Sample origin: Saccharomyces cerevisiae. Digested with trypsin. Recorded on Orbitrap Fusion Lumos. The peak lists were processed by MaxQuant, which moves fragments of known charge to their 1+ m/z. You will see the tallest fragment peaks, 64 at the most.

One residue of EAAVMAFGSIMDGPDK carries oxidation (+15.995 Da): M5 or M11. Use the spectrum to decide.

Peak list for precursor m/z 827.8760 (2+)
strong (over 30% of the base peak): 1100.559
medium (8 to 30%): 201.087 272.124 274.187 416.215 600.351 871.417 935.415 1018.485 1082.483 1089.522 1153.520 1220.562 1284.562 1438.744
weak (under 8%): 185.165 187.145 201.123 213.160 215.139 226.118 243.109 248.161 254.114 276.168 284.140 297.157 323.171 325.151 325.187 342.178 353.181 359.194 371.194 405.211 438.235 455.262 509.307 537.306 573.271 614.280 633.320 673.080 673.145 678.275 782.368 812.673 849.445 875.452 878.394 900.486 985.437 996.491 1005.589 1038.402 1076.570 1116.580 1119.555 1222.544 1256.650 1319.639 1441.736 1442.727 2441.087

Agreement with y(9)+ at 935.415, y(10)+ at 1082.483 and y(11)+ at 1153.520 is found for M11 but not for M5. The modification is located at M11, i.e. EAAVMAFGSIM[+15.9949]DGPDK.

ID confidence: 99%
Peak identities: y(11)+ at 1153.520, y(12)+ at 1284.562, b(3)+ at 272.124, y(10)+ at 1082.483, y(12)-CH4SO+ at 1220.562, y(4)+ at 416.215, y(9)+ at 935.415, y(11)-CH4SO+ at 1089.522, y(9)-CH4SO+ at 871.417, y(10)-CH4SO+ at 1018.485, b(2)+ at 201.087, b(4)-H2O+ at 353.181, b(4)+ at 371.194, y(6)-CH4SO+ at 614.280, y(6)+ at 678.275, y(8)+ at 878.394, b(3)-H2O+ at 254.114, y(13)-CH4SO+ at 1319.639, internal-FGSI at 405.211, b(6)+ at 573.271, y(3)+ at 359.194